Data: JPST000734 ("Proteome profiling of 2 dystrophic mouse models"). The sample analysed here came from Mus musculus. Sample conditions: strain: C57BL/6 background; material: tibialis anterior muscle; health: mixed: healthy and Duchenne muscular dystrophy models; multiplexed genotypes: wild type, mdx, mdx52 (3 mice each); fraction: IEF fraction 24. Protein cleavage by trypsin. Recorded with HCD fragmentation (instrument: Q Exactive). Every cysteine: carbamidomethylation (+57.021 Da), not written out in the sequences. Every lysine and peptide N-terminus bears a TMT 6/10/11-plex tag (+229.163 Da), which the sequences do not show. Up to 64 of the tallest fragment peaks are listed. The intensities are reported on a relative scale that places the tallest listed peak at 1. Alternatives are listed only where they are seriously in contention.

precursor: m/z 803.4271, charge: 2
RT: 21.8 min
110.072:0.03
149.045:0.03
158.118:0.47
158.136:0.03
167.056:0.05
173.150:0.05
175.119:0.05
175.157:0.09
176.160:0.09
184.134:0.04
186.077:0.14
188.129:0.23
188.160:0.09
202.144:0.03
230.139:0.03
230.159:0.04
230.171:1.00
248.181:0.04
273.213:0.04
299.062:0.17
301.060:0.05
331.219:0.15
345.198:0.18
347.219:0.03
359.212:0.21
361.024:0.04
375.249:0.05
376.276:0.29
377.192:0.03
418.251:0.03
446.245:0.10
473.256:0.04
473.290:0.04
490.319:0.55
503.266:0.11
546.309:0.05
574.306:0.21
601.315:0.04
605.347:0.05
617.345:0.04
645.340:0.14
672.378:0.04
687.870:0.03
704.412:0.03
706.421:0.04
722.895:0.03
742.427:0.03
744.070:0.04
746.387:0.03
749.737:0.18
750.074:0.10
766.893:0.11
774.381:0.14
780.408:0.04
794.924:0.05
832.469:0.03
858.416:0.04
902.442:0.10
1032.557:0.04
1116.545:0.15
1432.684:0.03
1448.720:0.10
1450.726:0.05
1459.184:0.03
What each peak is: 376.276 (y1 +K), 490.319 (y2 +N), 605.347 (y3 +D), 704.412 (y4 +V), 832.469 (y5 +Q), 1032.557 (y7 +AE), 359.212 (b1 +E), 446.245 (b2 +S), 503.266 (b3 +G), 574.306 (b4 +A), 645.340 (b5 +A), 774.381 (b6 +E), 902.442 (b7 +Q), 1116.545 (b9 +VD), 473.290 (y2-NH3), 331.219 (a1), 418.251 (a2), 546.309 (a4), 617.345 (a5), 746.387 (a6), 794.924 (precursor-NH3++), 230.171 (cleaved tag)
Best hit: ESGAAEQVDNK
Assignment confidence: confident
Modified residues: only the fixed ones | Chemical formula: C61[13C]8H114N16[15N]2O25 | Monoisotopic mass: 1604.8412 Da | Precursor mass error: -0.9 ppm | Share of listed intensity explained: 53% | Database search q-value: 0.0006 | Source protein: Rabankyrin-5 (Ankfy1, Q810B6) | Protein's organism: Mus musculus | Order taken from the database: none